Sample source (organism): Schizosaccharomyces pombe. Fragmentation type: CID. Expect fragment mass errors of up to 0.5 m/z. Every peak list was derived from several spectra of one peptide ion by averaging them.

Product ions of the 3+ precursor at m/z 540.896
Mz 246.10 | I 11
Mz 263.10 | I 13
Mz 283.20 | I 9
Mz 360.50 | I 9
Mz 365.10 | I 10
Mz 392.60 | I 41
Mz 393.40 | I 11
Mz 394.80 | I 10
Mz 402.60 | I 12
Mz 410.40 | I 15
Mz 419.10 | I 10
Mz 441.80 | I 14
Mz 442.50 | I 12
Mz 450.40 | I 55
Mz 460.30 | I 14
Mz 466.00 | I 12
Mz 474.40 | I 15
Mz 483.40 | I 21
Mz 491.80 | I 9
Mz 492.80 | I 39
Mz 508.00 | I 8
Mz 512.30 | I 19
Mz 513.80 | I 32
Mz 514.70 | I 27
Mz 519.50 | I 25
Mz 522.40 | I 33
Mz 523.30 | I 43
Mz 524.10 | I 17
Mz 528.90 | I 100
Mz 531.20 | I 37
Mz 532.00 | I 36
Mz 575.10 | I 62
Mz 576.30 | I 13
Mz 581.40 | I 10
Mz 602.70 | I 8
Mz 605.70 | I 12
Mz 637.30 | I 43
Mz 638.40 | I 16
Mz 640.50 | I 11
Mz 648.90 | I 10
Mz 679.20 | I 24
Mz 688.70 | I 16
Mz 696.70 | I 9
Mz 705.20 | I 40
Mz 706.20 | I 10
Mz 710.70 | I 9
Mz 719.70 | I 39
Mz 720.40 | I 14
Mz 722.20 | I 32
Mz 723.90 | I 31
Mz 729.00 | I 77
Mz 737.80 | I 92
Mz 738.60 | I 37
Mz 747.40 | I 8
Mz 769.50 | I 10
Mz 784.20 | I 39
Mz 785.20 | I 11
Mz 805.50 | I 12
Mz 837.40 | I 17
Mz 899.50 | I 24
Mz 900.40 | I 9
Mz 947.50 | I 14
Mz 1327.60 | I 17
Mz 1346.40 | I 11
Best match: KDSEDFDM[Oxidation]DEFVK (confidence 0.99)
Modified residues: oxidation on M8; Molecular formula: C69H101N15O28S; Theoretical neutral mass: 1619.6661 Da; Bonds covered: 8 of 12; Protein: ATP synthase subunit e, mitochondrial (tim11, Q9URV6); Protein positions: 74-86; Residues the ladder does not order: K1-E4, E10-F11
Matched peaks:
737.80	b12++
575.10	b5
450.40	y7++
637.30	y5
392.60	y6++
784.20	y6
492.80	b8++
522.40	y4
722.20	b6
899.50	y7
679.20	b11-H2O++
837.40	b7
638.40	y5 13C
460.30	b4
605.70	b10-H2O++
246.10	y2
785.20	y6 13C
581.40	y9++
419.10	b7++
900.40	y7 13C